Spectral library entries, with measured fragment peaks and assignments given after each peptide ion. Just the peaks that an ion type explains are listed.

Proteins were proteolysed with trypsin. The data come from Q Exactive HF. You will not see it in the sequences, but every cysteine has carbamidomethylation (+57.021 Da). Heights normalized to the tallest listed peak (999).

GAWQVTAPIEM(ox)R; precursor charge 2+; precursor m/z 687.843
159.091 969 immonium W
175.118 437 y1
201.122 115 int(VT)
215.138 451 int(IE-CO)
243.133 109 int(IE)
315.143 793 b3
443.201 52 b4
597.331 304 y5-CH4SO
661.330 604 y5
668.372 124 y6-CH4SO
732.366 271 y6
769.419 738 y7-CH4SO
833.415 999 y7
868.483 282 y8-CH4SO
932.482 424 y8
How sure: near certain, 99%

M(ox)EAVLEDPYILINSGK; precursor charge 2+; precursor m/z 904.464
215.138 94 int(LE-CO)
227.174 39 int(IL)
243.132 43 int(LE)
277.084 541 b2
284.123 46 b3-CH4SO
348.120 999 b3
405.206 151 y4
419.193 145 a4
447.189 371 b4
518.290 84 y5
631.376 174 y6
1004.573 504 y9
1119.607 167 y10
1248.642 287 y11
1361.722 455 y12
1460.791 92 y13
How sure: near certain, 99%

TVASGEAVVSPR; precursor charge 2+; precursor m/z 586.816
173.128 902 a2
175.118 517 y1
201.123 520 b2
359.203 43 y3
458.271 98 y4
557.338 39 y5
628.377 159 y6
972.509 999 y10
How sure: near certain, 99%